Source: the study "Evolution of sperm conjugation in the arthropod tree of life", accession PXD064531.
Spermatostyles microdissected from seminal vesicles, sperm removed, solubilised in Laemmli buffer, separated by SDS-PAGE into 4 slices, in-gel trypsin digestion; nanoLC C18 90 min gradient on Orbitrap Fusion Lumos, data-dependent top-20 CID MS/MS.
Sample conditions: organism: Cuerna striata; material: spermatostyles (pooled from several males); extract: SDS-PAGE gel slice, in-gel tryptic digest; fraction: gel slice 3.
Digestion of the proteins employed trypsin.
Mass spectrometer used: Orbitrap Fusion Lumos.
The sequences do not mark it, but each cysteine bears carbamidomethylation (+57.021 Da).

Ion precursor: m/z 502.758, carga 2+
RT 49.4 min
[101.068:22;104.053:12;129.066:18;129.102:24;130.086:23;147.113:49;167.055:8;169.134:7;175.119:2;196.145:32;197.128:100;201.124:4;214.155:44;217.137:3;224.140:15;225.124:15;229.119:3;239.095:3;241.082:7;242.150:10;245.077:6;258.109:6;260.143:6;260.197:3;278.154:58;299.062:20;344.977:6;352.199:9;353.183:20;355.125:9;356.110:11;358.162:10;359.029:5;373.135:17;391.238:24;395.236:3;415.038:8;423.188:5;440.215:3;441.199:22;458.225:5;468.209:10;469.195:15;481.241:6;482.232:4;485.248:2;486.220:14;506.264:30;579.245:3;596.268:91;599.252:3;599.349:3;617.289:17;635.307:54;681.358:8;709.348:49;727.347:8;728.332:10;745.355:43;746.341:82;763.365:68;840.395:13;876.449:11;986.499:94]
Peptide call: QIQEDIMK - 99%
Precursor neutral mass: 1003.501 Da
Fragment ions: 596.268 b5-H2O, 746.341 y6-NH3, 763.365 y6, 278.154 y2, 635.307 y5, 709.348 b6-H2O, 147.113 y1, 214.155 a2, 745.355 y6-H2O, 506.264 y4, 391.238 y3, 129.102 y1-H2O, 130.086 y1-NH3, 353.183 b3-NH3, 373.135 internal-QED, 225.124 b2-NH3, 224.140 b2-H2O, 486.220 internal-IQED, 840.395 b7-H2O, 104.053 Imm-M, 876.449 y7, 242.150 b2, 358.162 internal-EDI, 355.125 internal-QED-H2O, 352.199 b3-H2O, 481.241 b4-H2O, 258.109 internal-QE, 245.077 internal-ED, 260.143 y2-H2O, 201.124 internal-DI-CO, 229.119 internal-DI